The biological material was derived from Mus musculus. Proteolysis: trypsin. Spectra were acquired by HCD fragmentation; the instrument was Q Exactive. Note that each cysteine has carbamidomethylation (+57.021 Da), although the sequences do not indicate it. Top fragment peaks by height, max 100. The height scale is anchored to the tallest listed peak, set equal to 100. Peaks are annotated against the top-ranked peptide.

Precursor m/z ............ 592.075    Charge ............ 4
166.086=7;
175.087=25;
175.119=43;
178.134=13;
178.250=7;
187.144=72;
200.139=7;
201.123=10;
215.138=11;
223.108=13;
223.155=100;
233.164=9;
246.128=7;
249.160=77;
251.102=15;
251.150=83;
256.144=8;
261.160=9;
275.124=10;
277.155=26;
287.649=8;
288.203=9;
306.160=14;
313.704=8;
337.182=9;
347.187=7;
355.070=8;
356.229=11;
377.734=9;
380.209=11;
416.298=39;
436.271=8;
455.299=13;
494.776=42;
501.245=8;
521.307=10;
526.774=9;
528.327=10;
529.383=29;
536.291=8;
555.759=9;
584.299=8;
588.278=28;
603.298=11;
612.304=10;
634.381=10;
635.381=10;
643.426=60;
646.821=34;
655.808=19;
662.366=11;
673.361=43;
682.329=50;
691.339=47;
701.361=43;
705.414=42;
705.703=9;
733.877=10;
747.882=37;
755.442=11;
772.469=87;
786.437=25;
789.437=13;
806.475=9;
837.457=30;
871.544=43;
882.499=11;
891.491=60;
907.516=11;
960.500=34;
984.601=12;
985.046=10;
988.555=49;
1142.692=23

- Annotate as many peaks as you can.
  175.119 y1 +R | 288.203 y2 +L | 416.298 y3 +K | 529.383 y4 +L | 643.426 y5 +N | 772.469 y6 +E | 871.544 y7 +V | 436.271 y7++ | 528.327 y9++ +AL | 1142.692 y10 +S | 891.491 y17++ | 251.150 b2 +HI | 584.299 b4 +FW | 555.759 b10++ | 612.304 b11++ +L | 655.808 b12++ +S | 691.339 b13++ +A | 747.882 b14++ +L | 200.139 y3-NH3++ | 313.704 y5-NH3++ | 755.442 y6-NH3 | 377.734 y6-H2O++ | 882.499 y17-H2O++ | 380.209 b3-H2O | 603.298 b11-H2O++ | 646.821 b12-H2O++ | 682.329 b13-H2O++ | 223.155 a2 | 187.144 internal TL-CO | 201.123 internal LS | 215.138 internal TL | 233.164 internal IF-CO | 261.160 internal IF | 356.229 internal NLK

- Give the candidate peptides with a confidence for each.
  HIFWGSGSHTLSALVENLKLR, very strong, 99%

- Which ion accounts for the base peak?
  The peak at m/z 223.155 comes from a2, that is, the first 2 residues (HI), charge 1+, minus CO.

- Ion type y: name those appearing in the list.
  y1, y2, y3, y4, y5, y6, y7, y9, y10 and y17.